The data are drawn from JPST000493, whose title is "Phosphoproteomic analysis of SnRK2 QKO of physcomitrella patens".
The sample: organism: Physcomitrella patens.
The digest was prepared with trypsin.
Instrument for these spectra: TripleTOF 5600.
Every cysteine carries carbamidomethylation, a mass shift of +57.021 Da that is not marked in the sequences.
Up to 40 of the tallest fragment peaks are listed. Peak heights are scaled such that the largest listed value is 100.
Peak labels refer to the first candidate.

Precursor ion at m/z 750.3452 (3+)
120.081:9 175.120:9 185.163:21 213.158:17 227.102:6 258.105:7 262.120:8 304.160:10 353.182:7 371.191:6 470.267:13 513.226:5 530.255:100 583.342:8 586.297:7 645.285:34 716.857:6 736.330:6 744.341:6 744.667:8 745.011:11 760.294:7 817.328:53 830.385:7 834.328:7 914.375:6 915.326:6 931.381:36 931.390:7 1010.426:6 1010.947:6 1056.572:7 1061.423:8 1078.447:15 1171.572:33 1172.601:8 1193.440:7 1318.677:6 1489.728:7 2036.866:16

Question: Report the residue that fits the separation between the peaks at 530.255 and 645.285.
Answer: That is a gap of 115.030, so it matches aspartate (D) (residue mass 115.027).

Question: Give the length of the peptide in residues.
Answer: 19 residues.

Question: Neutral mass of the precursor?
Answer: 2248.014 Da, which is the difference m/z − 1.00728 multiplied by 3.

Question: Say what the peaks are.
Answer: 175.120 y1+, 304.160 y2+, 530.255 y4+, 645.285 y5+, 817.328 y7+, 931.381 y8+, 1078.447 y9+, 2036.866 y17+, 213.158 b2+, 470.267 b4+, 583.342 b5+, 1056.572 b9+, 1171.572 b10+, 586.297 b10++, 1318.677 b11+, 716.857 b12++, 1489.728 b13+, 513.226 y4-NH3+, 1061.423 y9-NH3+, 1010.426 y17-NH3++, 185.163 a2+, 744.341 prec-H2O+++, 744.667 prec-NH3+++, 227.102 internal PE, 262.120 internal FN, 353.182 internal LEQ-H2O, 371.191 internal LEQ, 120.081 immonium F

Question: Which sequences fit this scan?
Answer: {"VLEQIKDETDFNGDDPEER": "confident, 99%"}

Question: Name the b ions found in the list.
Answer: b2, b4, b5, b9, b10, b11, b12 and b13.

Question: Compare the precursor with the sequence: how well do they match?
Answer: Against the calculated m/z of 750.3450, the error is +0.3 ppm.